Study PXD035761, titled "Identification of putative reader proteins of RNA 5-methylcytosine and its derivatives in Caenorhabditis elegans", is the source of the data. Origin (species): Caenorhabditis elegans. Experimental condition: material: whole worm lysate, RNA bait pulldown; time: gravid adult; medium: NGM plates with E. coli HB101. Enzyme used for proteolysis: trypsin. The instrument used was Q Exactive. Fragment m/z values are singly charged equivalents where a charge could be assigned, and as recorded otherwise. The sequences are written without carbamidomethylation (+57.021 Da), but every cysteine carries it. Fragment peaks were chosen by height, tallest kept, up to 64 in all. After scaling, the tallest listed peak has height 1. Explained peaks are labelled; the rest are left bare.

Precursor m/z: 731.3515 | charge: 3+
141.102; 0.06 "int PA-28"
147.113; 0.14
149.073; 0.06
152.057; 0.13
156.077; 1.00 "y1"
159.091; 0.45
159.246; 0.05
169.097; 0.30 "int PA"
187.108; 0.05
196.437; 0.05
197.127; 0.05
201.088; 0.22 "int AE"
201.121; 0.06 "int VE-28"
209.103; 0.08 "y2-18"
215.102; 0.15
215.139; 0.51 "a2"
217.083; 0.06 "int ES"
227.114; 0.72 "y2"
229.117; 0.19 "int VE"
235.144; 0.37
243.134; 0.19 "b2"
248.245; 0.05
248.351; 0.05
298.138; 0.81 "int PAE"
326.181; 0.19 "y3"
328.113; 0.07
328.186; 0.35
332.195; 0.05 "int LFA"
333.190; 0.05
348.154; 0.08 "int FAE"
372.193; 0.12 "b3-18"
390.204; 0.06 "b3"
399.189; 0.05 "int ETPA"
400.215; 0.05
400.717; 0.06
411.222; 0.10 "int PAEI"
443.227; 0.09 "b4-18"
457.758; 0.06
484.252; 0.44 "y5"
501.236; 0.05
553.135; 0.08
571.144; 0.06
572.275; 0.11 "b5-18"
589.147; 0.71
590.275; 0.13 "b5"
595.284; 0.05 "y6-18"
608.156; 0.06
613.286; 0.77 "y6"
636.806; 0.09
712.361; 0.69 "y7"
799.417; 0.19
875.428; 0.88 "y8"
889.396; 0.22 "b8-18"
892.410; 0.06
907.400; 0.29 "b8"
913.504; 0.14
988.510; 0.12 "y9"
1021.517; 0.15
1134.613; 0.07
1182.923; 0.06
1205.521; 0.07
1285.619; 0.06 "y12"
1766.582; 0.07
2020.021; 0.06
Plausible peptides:
1. ELFAESETPAEIYVESAVAH: very high
Modified residues: none; Formula: C98H146N22O35; Calculated monoisotopic mass: 2191.0321 Da; Precursor mass error: +0.3 ppm; Intensity explained: 68%; Bond coverage: 12 of 19; From protein: Methylcrotonoyl-CoA carboxylase subunit alpha, mitochondrial (mccc-1, O45430); Protein positions: 463-482; Precursor neutral mass: 2191.033 Da; Specificity: one end was not made by the enzyme; Stretches of unproven order: E1-L2, A4-E5, S6-T8, P9-E11, S16-A17